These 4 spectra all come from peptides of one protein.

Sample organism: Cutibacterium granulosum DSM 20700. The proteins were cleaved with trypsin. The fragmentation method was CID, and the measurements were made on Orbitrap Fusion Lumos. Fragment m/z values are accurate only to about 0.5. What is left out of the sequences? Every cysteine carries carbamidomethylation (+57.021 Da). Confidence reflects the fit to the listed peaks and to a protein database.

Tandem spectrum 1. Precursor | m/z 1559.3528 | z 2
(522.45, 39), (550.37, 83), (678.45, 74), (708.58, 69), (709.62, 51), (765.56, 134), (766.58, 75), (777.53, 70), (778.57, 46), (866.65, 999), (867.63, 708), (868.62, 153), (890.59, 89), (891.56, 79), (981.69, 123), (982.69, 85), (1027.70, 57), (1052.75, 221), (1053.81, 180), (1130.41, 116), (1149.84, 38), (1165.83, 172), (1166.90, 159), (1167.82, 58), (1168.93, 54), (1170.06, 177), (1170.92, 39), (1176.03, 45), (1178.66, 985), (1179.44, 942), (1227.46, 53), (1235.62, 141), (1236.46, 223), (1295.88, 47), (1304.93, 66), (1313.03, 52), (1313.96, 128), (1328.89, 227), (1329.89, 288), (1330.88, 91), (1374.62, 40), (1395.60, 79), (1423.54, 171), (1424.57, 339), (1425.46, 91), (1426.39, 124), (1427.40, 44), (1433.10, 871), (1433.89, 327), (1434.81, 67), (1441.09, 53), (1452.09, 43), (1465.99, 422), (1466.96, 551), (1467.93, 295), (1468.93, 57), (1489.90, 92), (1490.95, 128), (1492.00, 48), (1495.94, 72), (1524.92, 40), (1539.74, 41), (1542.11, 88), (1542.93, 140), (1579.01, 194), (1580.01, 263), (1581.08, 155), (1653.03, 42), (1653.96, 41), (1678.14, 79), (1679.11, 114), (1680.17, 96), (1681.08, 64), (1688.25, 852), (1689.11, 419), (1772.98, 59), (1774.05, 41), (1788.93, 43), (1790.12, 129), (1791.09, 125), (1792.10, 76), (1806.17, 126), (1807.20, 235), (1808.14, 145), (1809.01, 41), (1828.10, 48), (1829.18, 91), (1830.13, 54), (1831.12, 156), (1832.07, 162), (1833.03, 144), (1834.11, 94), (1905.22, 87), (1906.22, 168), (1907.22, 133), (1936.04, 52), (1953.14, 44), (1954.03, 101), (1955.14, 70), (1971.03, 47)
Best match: ESLYGVNPPQQVQVIHYIADTGPLLPLR (90%)
What each peak is: {"522.45": "a5", "550.37": "b5", "708.58": "y6", "765.56": "y7", "766.58": "y7+i", "866.65": "y8", "867.63": "y8+i", "981.69": "y9", "982.69": "y9+i", "1052.75": "y10", "1053.81": "y10+i", "1165.83": "y11", "1166.90": "y11+i", "1178.66": "y21^2", "1235.62": "y22^2", "1295.88": "b12-NH3", "1328.89": "y12", "1465.99": "y13", "1579.01": "y14", "1653.03": "b15", "1653.96": "b15+i", "1678.14": "y15", "1772.98": "b16-NH3", "1774.05": "b16-NH3+i", "1790.12": "b16", "1791.09": "b16+i", "1806.17": "y16", "1905.22": "y17", "1936.04": "b17-NH3", "1953.14": "b17"}

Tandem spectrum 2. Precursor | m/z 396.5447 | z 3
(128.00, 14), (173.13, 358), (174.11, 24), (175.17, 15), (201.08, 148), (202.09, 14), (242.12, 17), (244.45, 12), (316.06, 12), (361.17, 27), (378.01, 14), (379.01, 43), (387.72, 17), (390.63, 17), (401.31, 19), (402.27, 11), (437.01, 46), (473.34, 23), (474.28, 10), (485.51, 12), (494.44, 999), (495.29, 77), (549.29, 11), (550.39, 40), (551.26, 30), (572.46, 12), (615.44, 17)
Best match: SIDAHINVYR (99%)
What each peak is: {"173.13": "a2", "201.08": "b2", "494.44": "y8^2"}

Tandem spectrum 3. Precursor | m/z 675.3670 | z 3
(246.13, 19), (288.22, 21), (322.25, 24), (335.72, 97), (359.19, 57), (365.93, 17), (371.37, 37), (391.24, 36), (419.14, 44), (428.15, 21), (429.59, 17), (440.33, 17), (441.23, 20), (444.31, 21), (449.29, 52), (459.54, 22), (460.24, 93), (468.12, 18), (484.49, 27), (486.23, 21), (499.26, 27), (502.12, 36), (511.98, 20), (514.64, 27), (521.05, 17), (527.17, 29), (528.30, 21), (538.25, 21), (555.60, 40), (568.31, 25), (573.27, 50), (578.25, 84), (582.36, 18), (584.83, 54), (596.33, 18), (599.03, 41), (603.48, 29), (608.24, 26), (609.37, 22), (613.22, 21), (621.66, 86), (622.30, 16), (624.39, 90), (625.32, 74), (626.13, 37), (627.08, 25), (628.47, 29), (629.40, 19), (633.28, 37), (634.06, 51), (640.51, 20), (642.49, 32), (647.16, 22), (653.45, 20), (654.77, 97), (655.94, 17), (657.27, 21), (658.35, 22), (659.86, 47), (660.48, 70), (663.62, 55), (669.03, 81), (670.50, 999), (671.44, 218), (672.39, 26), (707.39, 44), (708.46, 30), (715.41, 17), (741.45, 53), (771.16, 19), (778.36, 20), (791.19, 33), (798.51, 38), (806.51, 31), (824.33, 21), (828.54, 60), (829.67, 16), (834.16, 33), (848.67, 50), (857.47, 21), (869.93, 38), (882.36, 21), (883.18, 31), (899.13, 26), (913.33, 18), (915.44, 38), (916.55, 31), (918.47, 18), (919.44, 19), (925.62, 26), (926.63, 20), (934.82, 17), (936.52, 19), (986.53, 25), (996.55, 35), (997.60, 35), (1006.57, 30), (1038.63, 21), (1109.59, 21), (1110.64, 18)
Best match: GVEIEHIPYASSAPLTALR (99%)
What each peak is: {"288.22": "y2", "335.72": "y6^2", "359.19": "y3", "460.24": "y4", "573.27": "y5", "669.03": "b13-H2O^2", "670.50": "y6", "671.44": "y6+i", "741.45": "y7", "778.36": "b7", "828.54": "y8", "829.67": "y8+i", "857.47": "b8-H2O", "869.93": "y16^2", "915.44": "y9", "986.53": "y10", "1109.59": "b10", "1110.64": "b10+i"}

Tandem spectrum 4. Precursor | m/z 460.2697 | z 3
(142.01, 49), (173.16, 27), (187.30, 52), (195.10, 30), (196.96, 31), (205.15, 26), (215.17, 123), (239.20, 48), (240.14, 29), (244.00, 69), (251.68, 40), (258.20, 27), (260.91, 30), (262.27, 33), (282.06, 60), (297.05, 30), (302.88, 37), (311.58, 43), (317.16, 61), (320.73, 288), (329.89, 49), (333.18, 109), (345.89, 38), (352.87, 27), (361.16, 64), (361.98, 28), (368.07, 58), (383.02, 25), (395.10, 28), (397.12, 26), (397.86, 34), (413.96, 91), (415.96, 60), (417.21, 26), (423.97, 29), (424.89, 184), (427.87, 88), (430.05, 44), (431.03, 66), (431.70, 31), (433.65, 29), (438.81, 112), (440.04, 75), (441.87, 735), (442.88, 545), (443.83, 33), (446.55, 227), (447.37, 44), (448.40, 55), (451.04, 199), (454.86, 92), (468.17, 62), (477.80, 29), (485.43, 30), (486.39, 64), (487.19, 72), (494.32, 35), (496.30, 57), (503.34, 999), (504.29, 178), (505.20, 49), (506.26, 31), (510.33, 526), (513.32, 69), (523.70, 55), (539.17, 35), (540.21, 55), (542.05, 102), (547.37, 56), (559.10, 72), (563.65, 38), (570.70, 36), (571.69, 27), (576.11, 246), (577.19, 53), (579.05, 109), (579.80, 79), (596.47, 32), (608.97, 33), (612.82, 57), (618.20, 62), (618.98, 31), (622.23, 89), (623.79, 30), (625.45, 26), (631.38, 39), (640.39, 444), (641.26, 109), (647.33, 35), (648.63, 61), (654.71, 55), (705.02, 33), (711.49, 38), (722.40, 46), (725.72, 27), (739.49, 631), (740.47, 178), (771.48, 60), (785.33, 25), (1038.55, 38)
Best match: RPSVVTVHGLASR (99%)
What each peak is: {"262.27": "y2", "320.73": "y6^2 or b6^2", "333.18": "y3", "438.81": "b8^2", "503.34": "y5", "504.29": "y5+i", "640.39": "y6 or b6", "739.49": "y7 or b7", "1038.55": "y10"}

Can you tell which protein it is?
Glycosyl transferase family 1 (H641_07727, U1EVH4).

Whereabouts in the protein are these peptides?
GVEIEHIPYASSAPLTALR (32-50), ESLYGVNPPQQVQVIHYIADTGPLLPLR (51-78), RPSVVTVHGLASR (79-91), SIDAHINVYR (327-336).

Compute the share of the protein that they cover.
The sequence coverage is 70 of 340 residues, equal to 21%.